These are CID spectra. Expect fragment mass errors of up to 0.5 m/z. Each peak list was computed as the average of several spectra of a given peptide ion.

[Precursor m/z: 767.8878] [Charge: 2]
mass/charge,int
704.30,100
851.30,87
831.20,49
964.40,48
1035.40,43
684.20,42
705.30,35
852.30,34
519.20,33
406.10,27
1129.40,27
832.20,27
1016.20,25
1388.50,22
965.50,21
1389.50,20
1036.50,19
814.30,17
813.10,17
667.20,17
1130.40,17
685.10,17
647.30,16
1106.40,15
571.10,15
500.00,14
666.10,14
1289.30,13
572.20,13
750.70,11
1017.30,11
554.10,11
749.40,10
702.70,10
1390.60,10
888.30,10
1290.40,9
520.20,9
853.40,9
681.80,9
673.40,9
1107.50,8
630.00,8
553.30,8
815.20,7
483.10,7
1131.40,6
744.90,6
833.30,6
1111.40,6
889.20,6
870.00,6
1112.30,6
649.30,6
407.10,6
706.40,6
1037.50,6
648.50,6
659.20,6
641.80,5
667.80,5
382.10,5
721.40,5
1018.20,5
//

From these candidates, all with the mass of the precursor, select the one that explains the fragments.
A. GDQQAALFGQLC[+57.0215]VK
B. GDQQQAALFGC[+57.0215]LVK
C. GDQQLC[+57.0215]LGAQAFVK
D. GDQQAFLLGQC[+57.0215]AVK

GDQQAALFGQLC[+57.0215]VK (A). b and y ion matches: 20 for A, 7 for B, 8 for C and 9 for D.

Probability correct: 0.99
Identified fragments:
406.10 → y3
519.20 → y4
647.30 → y5
704.30 → y6
851.30 → y7
964.40 → y8
1035.40 → y9
1106.40 → y10
681.80 → y12²⁺
500.00 → b5
571.10 → b6
684.20 → b7
831.20 → b8
888.30 → b9
1016.20 → b10
1129.40 → b11
1388.50 → b13
483.10 → b5-NH3
554.10 → b6-NH3
666.10 → b7-H2O
667.20 → b7-NH3
814.30 → b8-NH3
1111.40 → b11-H2O
407.10 → y3 iso1
520.20 → y4 iso1
685.10 → b7 iso1
705.30 → y6 iso1
815.20 → b8-NH3 iso1
832.20 → b8 iso1
852.30 → y7 iso1
889.20 → b9 iso1
965.50 → y8 iso1
1017.30 → b10 iso1
1036.50 → y9 iso1
1107.50 → y10 iso1
1130.40 → b11 iso1
1389.50 → b13 iso1